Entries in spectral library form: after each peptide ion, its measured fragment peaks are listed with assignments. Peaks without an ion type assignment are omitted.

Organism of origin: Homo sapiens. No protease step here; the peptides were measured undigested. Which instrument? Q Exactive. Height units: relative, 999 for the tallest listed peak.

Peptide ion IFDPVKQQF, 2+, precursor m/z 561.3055
166.086	100	y_1
197.128	52	PV internal
233.165	716	a_2
261.160	211	b_2
263.103	71	FD internal
276.135	46	y_2-H2O
277.117	44	y_2-NH3
312.155	113	DPV internal
325.224	107	PVK internal
376.187	172	b_3
404.192	80	y_3-H2O
405.175	72	y_3-NH3
422.201	60	y_3
440.249	81	DPVK internal
453.282	195	PVKQ internal
533.274	77	y_4-NH3
550.298	412	y_4
581.340	181	PVKQQ internal
649.371	91	y_5
729.394	186	y_6-NH3
746.420	999	y_6
828.460	62	b_7
843.432	60	y_7-H2O
861.446	260	y_7
1008.515	110	y_8
ID confidence: 99%

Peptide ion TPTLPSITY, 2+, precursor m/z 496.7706
136.076	613	imm Y
181.097	65	b_2-H2O
182.081	999	y_1
185.092	64	PS internal
199.108	138	b_2
265.118	79	y_2-H2O
282.145	156	b_3-H2O
283.128	456	y_2
300.155	107	b_3
385.244	82	a_4
399.224	110	TLPS internal
413.239	283	b_4
562.289	79	y_5-H2O
579.315	290	b_6-H2O
597.325	330	b_6
682.413	96	a_7
692.398	305	b_7-H2O
710.403	83	b_7
ID confidence: 98%

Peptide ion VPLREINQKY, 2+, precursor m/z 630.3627
310.177	118	y_2
539.820	37	b_9++
595.354	38	b_5
609.369	36	PLREI internal
680.440	40	a_6
708.439	131	b_6
723.412	49	PLREIN internal
822.483	451	b_7
922.547	294	a_8
933.506	59	b_8-NH3
950.543	675	b_8
1061.608	133	b_9-NH3
1063.575	71	y_8
1143.613	82	y_9-NH3
1160.625	294	y_9
1259.708	999	prec
ID confidence: 99%

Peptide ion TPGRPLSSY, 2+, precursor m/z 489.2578
136.076	155	imm Y
171.113	99	a_2
182.081	221	y_1
199.109	51	b_2
269.113	128	y_2
608.350	62	PGRPLS internal
709.397	83	b_7
779.405	652	y_7
796.424	133	b_8
858.446	87	y_8-H2O
876.454	999	y_8
ID confidence: 90%